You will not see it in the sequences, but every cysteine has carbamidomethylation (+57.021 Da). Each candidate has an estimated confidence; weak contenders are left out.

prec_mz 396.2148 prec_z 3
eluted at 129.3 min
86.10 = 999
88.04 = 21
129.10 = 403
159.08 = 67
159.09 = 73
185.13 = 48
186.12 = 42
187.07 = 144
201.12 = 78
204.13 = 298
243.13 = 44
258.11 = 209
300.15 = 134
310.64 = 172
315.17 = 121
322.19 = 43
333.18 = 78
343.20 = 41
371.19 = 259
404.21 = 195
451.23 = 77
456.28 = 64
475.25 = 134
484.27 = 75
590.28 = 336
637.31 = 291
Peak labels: 204.13 = y2, 333.18 = y3, 404.21 = y4, 475.25 = y5, 590.28 = y6, 185.13 = b2, 371.19 = b4, 484.27 = b5, 129.10 = y1-H2O, 186.12 = y2-H2O, 315.17 = y3-H2O, 343.20 = a4, 456.28 = a5, 159.08 = internal GE-CO, 187.07 = internal GE, 243.13 = internal EL, 258.11 = internal AGE, 300.15 = internal GEL, 86.10 = imm(L/I), 88.04 = imm(D)
Interpretation: LAGELLDAAEGK, very strong
Molecular formula: C51H87N13O19
Calculated monoisotopic mass: 1185.6241 Da
Backbone bonds with an ion: 8 of 11
Measured neutral mass: 1185.623 Da
Stretches of unproven order: L1-A2, G3-E4, G11-K12

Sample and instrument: The specimen is from Pseudomonas putida KT2440. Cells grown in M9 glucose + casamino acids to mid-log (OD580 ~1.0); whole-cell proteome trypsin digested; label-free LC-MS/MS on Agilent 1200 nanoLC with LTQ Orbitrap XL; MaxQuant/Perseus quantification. Sample conditions: strain: PaW85 (KT2440 isogenic); material: whole cells; genotype: wild type; medium: M9 glucose + casamino acids; time: mid-log phase. enzyme=trypsin. Which instrument? LTQ Orbitrap XL.